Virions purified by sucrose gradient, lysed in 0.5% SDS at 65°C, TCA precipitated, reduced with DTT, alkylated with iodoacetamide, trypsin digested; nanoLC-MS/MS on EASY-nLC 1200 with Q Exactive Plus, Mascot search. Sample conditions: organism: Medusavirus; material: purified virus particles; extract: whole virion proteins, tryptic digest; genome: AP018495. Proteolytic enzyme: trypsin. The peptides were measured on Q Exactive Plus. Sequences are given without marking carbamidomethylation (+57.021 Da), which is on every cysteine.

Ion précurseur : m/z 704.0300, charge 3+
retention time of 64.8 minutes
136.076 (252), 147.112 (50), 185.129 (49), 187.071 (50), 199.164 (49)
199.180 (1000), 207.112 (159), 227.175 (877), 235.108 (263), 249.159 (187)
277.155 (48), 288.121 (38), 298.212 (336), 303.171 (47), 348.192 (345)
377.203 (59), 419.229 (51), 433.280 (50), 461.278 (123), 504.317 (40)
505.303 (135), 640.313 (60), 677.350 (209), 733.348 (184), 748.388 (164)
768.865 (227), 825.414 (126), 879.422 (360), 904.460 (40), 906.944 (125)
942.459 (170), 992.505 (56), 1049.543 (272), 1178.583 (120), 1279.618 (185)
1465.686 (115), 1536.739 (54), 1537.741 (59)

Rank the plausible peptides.
ILAYLAGETEGIMAGDKTEK (0.99)

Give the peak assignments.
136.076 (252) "immonium Y", 147.112 (50) "y1", 185.129 (49) "int. LA", 187.071 (50) "int. GE", 199.164 (49) "n/a"
199.180 (1000) "a2", 207.112 (159) "int. AY-CO", 227.175 (877) "b2", 235.108 (263) "int. AY", 249.159 (187) "int. YL-CO"
277.155 (48) "int. YL", 288.121 (38) "int. GET", 298.212 (336) "b3", 303.171 (47) "n/a", 348.192 (345) "int. LAY"
377.203 (59) "y3", 419.229 (51) "int. AYLA", 433.280 (50) "a4", 461.278 (123) "b4", 504.317 (40) "n/a"
505.303 (135) "y4", 640.313 (60) "y12++", 677.350 (209) "y6", 733.348 (184) "y14++", 748.388 (164) "y7"
768.865 (227) "y15++", 825.414 (126) "y16++", 879.422 (360) "y8", 904.460 (40) "n/a", 906.944 (125) "y17++"
942.459 (170) "y18++", 992.505 (56) "y9", 1049.543 (272) "y10", 1178.583 (120) "y11", 1279.618 (185) "y12"
1465.686 (115) "y14", 1536.739 (54) "y15", 1537.741 (59) "y15 M+1"

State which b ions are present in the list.
b2, b3 and b4.

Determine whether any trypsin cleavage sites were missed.
Cleavage did not occur after K17; the total is 1.